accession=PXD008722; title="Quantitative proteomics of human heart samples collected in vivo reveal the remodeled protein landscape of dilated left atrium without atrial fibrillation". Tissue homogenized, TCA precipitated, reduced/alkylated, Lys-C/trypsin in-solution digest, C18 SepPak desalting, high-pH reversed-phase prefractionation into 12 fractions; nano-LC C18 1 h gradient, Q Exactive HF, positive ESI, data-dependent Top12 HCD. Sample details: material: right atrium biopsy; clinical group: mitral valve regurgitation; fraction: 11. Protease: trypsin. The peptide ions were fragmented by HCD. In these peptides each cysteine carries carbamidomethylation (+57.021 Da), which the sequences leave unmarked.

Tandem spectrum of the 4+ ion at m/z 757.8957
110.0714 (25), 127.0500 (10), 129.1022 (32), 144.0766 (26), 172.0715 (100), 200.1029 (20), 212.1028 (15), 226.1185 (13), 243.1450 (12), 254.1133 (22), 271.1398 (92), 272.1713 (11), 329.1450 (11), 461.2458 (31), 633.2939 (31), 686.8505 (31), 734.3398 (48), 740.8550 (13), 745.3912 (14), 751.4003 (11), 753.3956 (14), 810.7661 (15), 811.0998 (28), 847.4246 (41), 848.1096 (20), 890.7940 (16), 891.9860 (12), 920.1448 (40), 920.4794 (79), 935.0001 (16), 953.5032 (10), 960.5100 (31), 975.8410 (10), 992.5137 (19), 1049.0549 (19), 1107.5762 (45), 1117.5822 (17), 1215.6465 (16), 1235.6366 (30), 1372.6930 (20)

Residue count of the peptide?
Length: 28 residues.

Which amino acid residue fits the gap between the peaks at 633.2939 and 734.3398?
Delta = 101.0459; match: threonine (T) (residue mass 101.0477).

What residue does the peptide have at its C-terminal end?
R, that is, arginine.

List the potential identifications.
NGVAQEPVHLDSPAIKHQFLLTGDTQGR (near certain)

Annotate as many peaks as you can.
mz,ion
461.2458,y4
633.2939,y6
734.3398,y7
847.4246,y8
960.5100,y9
1107.5762,y10
1235.6366,y11
1372.6930,y12
686.8505,y12++
935.0001,y17++
992.5137,y18++
1049.0549,y19++
1117.5822,y20++
745.3912,y20+++
1215.6465,y22++
810.7661,y22+++
920.1448,y25+++
172.0715,b2
271.1398,b3
254.1133,b3-NH3
144.0766,a2
243.1450,a3
753.3956,p-H2O++++
200.1029,internal-AQ
329.1450,internal-AQE
110.0714,Imm-H
811.0998,y22+++ 13C
920.4794,y25+++ 13C

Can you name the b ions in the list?
b2 and b3.

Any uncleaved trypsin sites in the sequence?
The peptide has 1, after K16.

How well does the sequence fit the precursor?
Calculated m/z: 757.8954; error: +0.4 ppm.